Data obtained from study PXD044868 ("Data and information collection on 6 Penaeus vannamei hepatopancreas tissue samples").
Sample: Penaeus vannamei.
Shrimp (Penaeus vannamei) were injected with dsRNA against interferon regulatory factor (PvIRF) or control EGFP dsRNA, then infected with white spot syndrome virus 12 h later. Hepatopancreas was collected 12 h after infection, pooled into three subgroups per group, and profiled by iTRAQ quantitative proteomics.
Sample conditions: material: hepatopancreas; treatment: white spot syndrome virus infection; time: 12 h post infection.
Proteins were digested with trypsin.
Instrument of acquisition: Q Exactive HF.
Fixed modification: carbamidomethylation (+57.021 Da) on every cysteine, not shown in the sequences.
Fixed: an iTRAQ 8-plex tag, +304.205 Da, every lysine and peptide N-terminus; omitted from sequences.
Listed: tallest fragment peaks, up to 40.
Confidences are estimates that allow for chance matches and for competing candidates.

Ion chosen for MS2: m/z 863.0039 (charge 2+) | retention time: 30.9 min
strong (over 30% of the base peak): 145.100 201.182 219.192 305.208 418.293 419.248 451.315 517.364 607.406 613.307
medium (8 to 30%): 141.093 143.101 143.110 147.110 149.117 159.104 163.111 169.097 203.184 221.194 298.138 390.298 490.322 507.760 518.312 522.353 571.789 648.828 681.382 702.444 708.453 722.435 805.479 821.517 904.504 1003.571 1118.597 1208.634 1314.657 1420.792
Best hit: LVGQSDVN[+0.9840]GVK
Match confidence: secure, 99%
Elemental formula: C61[13C]14H129N19[15N]2O24; Error: +0.2 ppm; Bond coverage: 7 of 10; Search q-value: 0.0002; Protein: Ankyrin repeat and MYND domain-containing protein 2 (C7M84_011494, A0A3R7MKZ4); Organism: Penaeus vannamei; Order taken from the database: G3-Q4, S5-D6, G9-V10
Peak assignments: y1 (451.315) | y3 (607.406) | y4 (722.435) | y9 (1208.634) | b1 (418.293) | b2 (517.364) | b4 (702.444) | b6 (904.504) | b7 (1003.571) | b8 (1118.597) | a1 (390.298)